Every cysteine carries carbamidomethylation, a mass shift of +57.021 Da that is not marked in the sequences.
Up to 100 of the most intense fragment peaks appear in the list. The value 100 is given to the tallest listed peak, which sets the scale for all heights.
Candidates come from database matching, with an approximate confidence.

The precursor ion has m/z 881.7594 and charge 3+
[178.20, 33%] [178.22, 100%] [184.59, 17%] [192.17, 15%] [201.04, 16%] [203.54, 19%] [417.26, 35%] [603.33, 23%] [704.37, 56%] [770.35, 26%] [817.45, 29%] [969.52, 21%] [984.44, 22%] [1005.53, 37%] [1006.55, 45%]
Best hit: GSWDDLVEGHNELSVSTLTADK(gg)R (good, 90%)
Modifications: a diglycine remnant of ubiquitin on K22; Molecular formula: C111H175N33O42; Calculated mass: 2642.2572 Da; Precursor error: -0.3 ppm; Explained intensity: 42%; Bond coverage: 6 of 22; From protein: Activating signal cointegrator 1 complex subunit 3 (ASCC3, Q8N3C0); Protein positions: 2044-2066; Measured neutral mass: 2642.256 Da; Residues the ladder does not order: G1-S14, S16-T17, A20-D21, K22-R23
Fragment annotation: y(5) = 704.37 | y(8) = 1005.53 | y(2) = 417.26 | y(6) = 817.45 | b(14)^2 = 770.35 | y(4) = 603.33

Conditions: Source organism: Homo sapiens. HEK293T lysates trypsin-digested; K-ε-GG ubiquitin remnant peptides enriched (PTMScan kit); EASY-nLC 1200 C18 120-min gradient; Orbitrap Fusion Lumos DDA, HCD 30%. Experimental condition: strain: HEK293T; material: cells; genotype: mysterin RING finger mutant (H4014N) overexpression; extract: K-ε-GG ubiquitin remnant peptide enrichment. enzyme=trypsin. Mass spectrometer: Orbitrap Fusion Lumos. Fragmentation method: HCD.